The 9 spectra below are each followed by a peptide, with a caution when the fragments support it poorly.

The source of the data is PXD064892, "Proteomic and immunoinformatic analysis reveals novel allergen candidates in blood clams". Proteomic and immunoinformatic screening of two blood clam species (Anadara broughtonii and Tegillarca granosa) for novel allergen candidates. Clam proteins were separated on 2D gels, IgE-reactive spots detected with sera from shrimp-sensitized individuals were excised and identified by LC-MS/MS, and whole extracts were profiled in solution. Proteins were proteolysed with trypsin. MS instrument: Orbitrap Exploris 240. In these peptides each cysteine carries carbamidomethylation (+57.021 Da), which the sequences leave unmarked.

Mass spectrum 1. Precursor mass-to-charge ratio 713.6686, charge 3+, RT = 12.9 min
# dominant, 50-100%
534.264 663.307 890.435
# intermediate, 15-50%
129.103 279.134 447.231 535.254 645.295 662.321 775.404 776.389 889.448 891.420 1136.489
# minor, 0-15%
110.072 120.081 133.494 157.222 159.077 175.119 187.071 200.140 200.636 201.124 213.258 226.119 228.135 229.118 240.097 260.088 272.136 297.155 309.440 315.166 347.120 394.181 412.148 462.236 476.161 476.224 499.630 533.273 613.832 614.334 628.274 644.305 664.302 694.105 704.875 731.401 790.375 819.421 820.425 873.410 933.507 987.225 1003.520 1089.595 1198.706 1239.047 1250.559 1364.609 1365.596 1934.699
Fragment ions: 175.119: y1 +R | 476.224: y3 +DW | 662.321: y5 +VS | 1136.489: y10 | 200.140: b2 +KA | 1003.520: b10 | 644.305: y5-H2O | 645.295: y5-NH3
Peptide candidates:
1) KAESVN[Deamidated]TSGKDSGQSVSDWR	tentative, 55%
Observed mass: 2137.984 Da

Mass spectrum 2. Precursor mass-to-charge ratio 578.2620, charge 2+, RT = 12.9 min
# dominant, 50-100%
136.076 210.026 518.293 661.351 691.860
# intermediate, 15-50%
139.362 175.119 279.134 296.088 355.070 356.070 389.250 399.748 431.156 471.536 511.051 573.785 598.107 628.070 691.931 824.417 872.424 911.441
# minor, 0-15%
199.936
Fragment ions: 175.119: y1 +R | 389.250: y3 +TI | 518.293: y4 +E | 661.351: y5 +E[Methyl] | 824.417: y6 +Y | 911.441: y7 +S | 136.076: imm Y
Peptide candidates:
1) EDSYE[Methyl]ETIR	good, 90%
Theoretical neutral mass: 1154.5091 Da; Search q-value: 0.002; Observed mass: 1154.509 Da

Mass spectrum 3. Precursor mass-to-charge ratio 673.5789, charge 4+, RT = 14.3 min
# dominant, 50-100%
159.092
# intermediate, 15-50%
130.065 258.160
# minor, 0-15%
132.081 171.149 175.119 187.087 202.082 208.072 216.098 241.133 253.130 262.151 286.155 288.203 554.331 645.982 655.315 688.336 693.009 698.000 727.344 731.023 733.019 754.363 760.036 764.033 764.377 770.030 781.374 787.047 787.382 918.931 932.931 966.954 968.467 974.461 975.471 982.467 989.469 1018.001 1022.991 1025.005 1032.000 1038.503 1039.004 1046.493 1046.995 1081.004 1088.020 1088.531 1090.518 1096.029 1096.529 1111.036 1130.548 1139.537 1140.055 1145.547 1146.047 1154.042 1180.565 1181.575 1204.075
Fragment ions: none
Peptide candidates: no reliable match
Observed mass: 2690.286 Da

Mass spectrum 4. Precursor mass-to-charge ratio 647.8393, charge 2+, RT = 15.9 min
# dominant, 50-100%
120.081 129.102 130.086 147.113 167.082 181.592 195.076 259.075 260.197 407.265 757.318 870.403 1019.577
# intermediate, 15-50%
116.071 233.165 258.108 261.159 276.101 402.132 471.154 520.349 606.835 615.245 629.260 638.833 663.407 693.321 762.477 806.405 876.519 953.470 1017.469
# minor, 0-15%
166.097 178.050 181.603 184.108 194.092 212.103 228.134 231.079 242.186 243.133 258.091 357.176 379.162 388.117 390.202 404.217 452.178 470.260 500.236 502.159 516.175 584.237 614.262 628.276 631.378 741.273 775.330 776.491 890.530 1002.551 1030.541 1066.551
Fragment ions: 147.113: y1 +K | 260.197: y2 +L | 407.265: y3 +F | 520.349: y4 +L | 762.477: y6 +IE | 876.519: y7 +N | 1019.577: y8 +E[Methyl] | 276.101: b2 +QM[Oxidation] | 775.330: b6 | 129.102: y1-H2O | 130.086: y1-NH3 | 242.186: y2-H2O | 631.378: y5-H2O | 1002.551: y8-NH3 | 212.103: b2-CH4SO | 258.091: b2-H2O | 259.075: b2-NH3 | 402.132: b3-NH3 | 516.175: b4-NH3 | 628.276: b5-H2O | 629.260: b5-NH3 | 757.318: b6-H2O | 870.403: b7-H2O | 1017.469: b8-H2O | 638.833: p-H2O 2+ | 228.134: int(NI) | 233.165: int(LF-CO) | 243.133: int(IE) | 258.108: int(E[Methyl]N) | 261.159: int(LF) | 357.176: int(NIE) | 390.202: int(ELF) | 470.260: int(NIEL) | 500.236: int(E[Methyl]NIE) | 120.081: imm F
Peptide candidates:
1) QM[Oxidation]E[Methyl]NIELFLK	tentative, 60%
2) QM[Oxidation]ENIE[Methyl]LFLK	speculative, 30%
These differ only in where the modification sits.
Observed mass: 1293.664 Da

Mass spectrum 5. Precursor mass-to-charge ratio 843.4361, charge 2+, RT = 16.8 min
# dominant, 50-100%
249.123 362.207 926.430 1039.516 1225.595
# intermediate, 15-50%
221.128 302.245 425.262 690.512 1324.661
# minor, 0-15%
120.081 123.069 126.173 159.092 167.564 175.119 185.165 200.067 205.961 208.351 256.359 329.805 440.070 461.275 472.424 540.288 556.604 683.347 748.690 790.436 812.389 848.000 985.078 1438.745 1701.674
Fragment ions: 175.119: y1 +R | 425.262: y3 +HL | 540.288: y4 +D | 683.347: y5 +E[Methyl] | 812.389: y6 +E | 926.430: y7 +N | 1039.516: y8 +I | 1225.595: y9 +W | 1324.661: y10 +V | 249.123: b2 +TF | 362.207: b3 +L | 461.275: b4 +V | 221.128: a2 | 120.081: imm F | 159.092: imm W
Peptide candidates:
1) TFLVWINEE[Methyl]DHLR	fair, 80%
2) TFLVWINE[Methyl]EDHLR	speculative, 5%
These differ only in where the modification sits.
Observed mass: 1684.858 Da

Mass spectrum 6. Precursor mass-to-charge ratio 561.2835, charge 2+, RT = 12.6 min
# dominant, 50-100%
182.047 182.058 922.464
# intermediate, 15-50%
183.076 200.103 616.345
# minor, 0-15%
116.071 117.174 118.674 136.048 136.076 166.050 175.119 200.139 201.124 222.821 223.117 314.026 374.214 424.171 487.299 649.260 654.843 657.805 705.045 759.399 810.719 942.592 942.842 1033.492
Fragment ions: 175.119: y1 +R | 616.345: y5 | 759.399: y6 +E[Methyl] | 922.464: y7 +Y | 200.103: b2 +AQ | 1033.492: y8-NH3 | 183.076: b2-NH3 | 136.076: imm Y
Peptide candidates:
1) AQYE[Methyl]E[Methyl]IANR	tentative, 50%
2) AQYE[Methyl]EIANR[Methyl]	tentative, 40%
These differ only in where the modification sits.
Observed mass: 1120.552 Da

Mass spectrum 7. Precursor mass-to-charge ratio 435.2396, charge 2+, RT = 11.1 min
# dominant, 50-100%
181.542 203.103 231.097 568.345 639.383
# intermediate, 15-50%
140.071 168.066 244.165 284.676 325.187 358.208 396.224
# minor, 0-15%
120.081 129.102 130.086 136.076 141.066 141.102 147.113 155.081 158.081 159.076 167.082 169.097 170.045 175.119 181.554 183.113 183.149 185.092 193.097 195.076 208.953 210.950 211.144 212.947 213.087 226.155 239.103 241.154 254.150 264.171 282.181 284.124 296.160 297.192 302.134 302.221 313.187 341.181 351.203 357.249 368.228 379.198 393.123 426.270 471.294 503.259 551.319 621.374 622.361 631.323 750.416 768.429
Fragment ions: 147.113: y1 +K | 244.165: y2 +P | 358.208: y3 +N | 471.294: y4 +L | 568.345: y5 +P | 284.676: y5 2+ | 639.383: y6 +A | 768.429: y7 +E | 231.097: b2 +TE | 302.134: b3 +A | 129.102: y1-H2O | 130.086: y1-NH3 | 226.155: y2-H2O | 341.181: y3-NH3 | 551.319: y5-NH3 | 622.361: y6-NH3 | 750.416: y7-H2O | 213.087: b2-H2O | 284.124: b3-H2O | 203.103: a2 | 141.102: int(AP-CO) | 169.097: int(AP) | 183.149: int(PL-CO) | 211.144: int(PL) | 282.181: int(APL) | 325.187: int(PLN) | 396.224: int(APLN)
Peptide candidates:
1) TEAPLNPK	firm, 99%
Theoretical neutral mass: 868.4654 Da; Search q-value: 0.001; Observed mass: 868.465 Da

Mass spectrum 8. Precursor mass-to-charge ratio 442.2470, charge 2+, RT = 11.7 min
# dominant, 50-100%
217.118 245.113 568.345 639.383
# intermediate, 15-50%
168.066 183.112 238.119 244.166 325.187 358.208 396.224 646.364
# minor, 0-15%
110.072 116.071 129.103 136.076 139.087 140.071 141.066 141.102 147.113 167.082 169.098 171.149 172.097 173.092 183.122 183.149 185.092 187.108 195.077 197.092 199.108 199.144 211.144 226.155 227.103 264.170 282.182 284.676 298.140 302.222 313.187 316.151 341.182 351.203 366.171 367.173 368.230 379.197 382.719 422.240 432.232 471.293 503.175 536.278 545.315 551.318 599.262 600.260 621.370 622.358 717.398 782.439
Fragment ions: none
Peptide candidates: none found
Observed mass: 882.479 Da

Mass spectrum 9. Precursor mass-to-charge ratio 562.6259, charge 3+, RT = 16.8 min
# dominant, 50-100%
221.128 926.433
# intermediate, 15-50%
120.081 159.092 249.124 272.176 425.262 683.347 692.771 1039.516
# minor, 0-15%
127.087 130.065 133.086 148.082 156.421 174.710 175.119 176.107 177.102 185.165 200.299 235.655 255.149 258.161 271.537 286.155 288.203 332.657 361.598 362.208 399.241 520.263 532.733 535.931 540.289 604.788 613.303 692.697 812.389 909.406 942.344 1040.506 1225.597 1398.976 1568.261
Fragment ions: 175.119: y1 +R | 288.203: y2 +L | 425.262: y3 +H | 540.289: y4 +D | 683.347: y5 +E[Methyl] | 812.389: y6 +E | 926.433: y7 +N | 1039.516: y8 +I | 520.263: y8 2+ | 1225.597: y9 +W | 613.303: y9 2+ | 249.124: b2 +TF | 362.208: b3 +L | 909.406: y7-NH3 | 604.788: y9-NH3 2+ | 221.128: a2 | 258.161: int(VW-CO) | 286.155: int(VW) | 399.241: int(LVW) | 120.081: imm F | 159.092: imm W
Peptide candidates:
1) TFLVWINEE[Methyl]DHLR	good, 90%
Theoretical neutral mass: 1684.8573 Da; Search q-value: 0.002; Observed mass: 1684.856 Da